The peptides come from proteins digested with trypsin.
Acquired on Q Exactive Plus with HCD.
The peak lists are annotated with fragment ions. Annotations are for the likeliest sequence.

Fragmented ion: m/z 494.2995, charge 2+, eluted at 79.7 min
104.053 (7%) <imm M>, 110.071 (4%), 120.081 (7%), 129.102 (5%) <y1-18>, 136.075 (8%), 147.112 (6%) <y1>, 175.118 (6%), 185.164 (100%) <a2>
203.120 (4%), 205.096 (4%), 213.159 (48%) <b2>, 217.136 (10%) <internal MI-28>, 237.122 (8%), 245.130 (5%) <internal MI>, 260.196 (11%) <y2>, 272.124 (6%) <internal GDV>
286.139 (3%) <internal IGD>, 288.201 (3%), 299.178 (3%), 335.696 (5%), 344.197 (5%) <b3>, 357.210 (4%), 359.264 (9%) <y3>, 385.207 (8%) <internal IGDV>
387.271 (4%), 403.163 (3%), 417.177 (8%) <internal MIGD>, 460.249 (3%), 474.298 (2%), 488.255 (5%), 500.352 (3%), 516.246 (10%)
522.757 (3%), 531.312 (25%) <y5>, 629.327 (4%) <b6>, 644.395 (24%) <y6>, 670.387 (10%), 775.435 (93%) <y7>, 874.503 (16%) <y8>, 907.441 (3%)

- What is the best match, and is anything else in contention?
  IVMIGDVLK
Certainty: 0.99

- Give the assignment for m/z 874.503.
  That's y8 at m/z 874.503, in other words the last 8 residues (VMIGDVLK), charge 1+.

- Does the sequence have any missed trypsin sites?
  No, none.

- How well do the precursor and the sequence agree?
  theoretical_mz=494.2990; error=+1.0 ppm.

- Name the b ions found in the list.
  b2, b3 and b6.